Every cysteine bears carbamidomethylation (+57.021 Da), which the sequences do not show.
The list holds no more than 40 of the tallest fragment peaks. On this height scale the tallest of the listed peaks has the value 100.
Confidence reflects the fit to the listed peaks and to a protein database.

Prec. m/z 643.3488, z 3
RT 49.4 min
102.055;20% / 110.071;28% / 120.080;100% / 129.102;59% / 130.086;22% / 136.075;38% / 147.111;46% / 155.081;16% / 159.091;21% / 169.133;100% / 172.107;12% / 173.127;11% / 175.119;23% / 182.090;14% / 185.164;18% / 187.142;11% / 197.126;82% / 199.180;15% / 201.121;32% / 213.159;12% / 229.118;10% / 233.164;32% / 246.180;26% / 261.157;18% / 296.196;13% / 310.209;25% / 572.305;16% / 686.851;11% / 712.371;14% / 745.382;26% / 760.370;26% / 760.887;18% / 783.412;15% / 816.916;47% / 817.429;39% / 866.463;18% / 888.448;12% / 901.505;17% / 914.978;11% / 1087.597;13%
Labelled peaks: 169.133 a2 | 120.080 immonium F | 197.126 b2 | 129.102 y1-H2O | 816.916 y14++ | 147.111 y1 | 233.164 int. LF-CO | 201.121 int. EV-CO | 745.382 y6 | 760.370 y13++ | 246.180 y2 | 310.209 int. PVL | 130.086 y1-NH3 | 102.055 immonium E | 866.463 y15++ | 185.164 int. VL-CO | 261.157 int. LF | 296.196 b3 | 213.159 int. VL | 914.978 y16++ | 686.851 y12++ | 229.118 int. EV
Suggested sequence: VPVLFIAGDRDPLCEVK
Estimated probability: 99%
PTMs: only the fixed ones; Formula: C87H142N22O25S; Monoisotopic mass: 1927.0237 Da; Mass error: +0.4 ppm; Bonds covered: 8 of 16; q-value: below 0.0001; Precursor neutral mass: 1927.025 Da; Order taken from the database: I6-D11, P12-E15

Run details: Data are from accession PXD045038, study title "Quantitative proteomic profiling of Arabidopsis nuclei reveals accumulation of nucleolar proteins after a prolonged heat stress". Origin (species): Arabidopsis thaliana. The study asks how heat stress changes the nuclear proteome of Arabidopsis seedlings. Nuclei were isolated from 15-day-old Col-0 seedlings at 22 °C, after 37 °C for 4 h or 24 h, and after 24 h recovery at 22 °C, with three biological replicates each, and analysed by label-free quantification. Conditions of this sample: strain: Col-0; material: seedling nuclei; time: 15-day-old seedlings; medium: MS medium with 1% sucrose; extract: nuclear protein extract. The enzyme used for digestion was trypsin. Instrument of acquisition: Q Exactive Plus.